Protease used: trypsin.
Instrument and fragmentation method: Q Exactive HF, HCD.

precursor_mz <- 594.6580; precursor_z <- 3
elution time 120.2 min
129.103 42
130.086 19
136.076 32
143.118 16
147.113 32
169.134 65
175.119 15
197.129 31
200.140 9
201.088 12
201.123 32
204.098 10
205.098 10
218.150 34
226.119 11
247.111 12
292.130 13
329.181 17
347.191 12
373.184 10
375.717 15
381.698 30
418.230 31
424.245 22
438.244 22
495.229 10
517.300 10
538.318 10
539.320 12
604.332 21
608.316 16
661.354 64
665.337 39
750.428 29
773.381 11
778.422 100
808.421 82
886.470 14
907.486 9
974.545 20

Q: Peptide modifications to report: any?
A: No.

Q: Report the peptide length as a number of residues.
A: 18 residues long.

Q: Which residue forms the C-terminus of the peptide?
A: Lysine, written K.

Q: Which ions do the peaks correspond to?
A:
m/z 147.11: y1
m/z 218.15: y2
m/z 347.19: y3
m/z 418.23: y4
m/z 517.30: y5
m/z 604.33: y6
m/z 661.35: y7
m/z 808.42: y8
m/z 907.49: y9
m/z 495.23: b5
m/z 608.32: b6
m/z 665.34: b7
m/z 778.42: b8
m/z 438.24: b9++
m/z 974.55: b10
m/z 129.10: y1-H2O
m/z 130.09: y1-NH3
m/z 200.14: y2-H2O
m/z 201.12: y2-NH3
m/z 329.18: y3-H2O
m/z 750.43: a8
m/z 169.13: internal-PV-CO
m/z 197.13: internal-PV
m/z 201.09: internal-AE
m/z 205.10: internal-FG
m/z 292.13: internal-FGS

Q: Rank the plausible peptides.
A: AGQTHLGLPVFGSVAEAK
Probability correct: 99%
Competing matches: -

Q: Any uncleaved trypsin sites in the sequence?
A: None present.

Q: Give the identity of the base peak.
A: mz=778.422; ion=b8; description=the first 8 residues (AGQTHLGL), charge 1+

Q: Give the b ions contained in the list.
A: b5, b6, b7, b8, b9 and b10.